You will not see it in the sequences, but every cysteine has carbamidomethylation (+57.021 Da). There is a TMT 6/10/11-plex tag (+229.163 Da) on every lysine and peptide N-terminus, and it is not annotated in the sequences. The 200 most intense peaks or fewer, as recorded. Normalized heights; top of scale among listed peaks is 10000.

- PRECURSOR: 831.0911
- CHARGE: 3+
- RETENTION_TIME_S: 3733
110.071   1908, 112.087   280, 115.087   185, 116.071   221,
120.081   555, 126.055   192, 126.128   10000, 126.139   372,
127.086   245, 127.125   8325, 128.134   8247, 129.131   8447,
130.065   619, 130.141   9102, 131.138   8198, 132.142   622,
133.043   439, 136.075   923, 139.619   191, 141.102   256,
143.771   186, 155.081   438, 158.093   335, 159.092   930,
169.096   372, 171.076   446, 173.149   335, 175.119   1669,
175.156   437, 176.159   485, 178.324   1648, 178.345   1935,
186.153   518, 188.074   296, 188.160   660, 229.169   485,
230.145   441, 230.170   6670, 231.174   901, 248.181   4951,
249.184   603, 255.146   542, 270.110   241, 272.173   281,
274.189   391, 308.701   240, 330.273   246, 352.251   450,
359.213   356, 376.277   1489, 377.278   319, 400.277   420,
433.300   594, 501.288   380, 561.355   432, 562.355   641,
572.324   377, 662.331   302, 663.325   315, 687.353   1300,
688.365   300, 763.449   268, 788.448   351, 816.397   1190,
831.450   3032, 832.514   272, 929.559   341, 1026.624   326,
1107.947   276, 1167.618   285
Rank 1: EAAADEWTTCTPPTGLQGK (confident)
Modified residues: only the fixed ones
Chemical formula: C102[13C]8H173N25[15N]2O36S
Calculated mass: 2490.2466 Da
Precursor error: +1.9 ppm
Cleavages seen: 10 of 18
Organism: Homo sapiens
Residues the ladder does not order: W7-T11, P13-L16
Fragment ions: reporter = 126.128 | reporter = 130.141 | reporter = 129.131 | reporter = 127.125 | reporter = 128.134 | reporter = 131.138 | intact tag = 230.170 | y1 = 376.277 | b5 = 687.353 | b6 = 816.397 | imm. W = 159.092 | intact tag M+1 = 231.174 | reporter M+1 = 132.142 | y2 = 433.300 | imm. C(cam) = 133.043 | y3 = 561.355 | b3 = 501.288 | b4 = 572.324 | b1 = 359.213 | y7 = 929.559 | y8 = 1026.624 | y1 M+1 = 377.278

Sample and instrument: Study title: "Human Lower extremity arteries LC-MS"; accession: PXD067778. The sample analysed here came from Homo sapiens. The sample: material: lower extremity artery. The proteins had been digested by trypsin. The spectra come from TripleTOF 5600, and fragmentation was by HCD.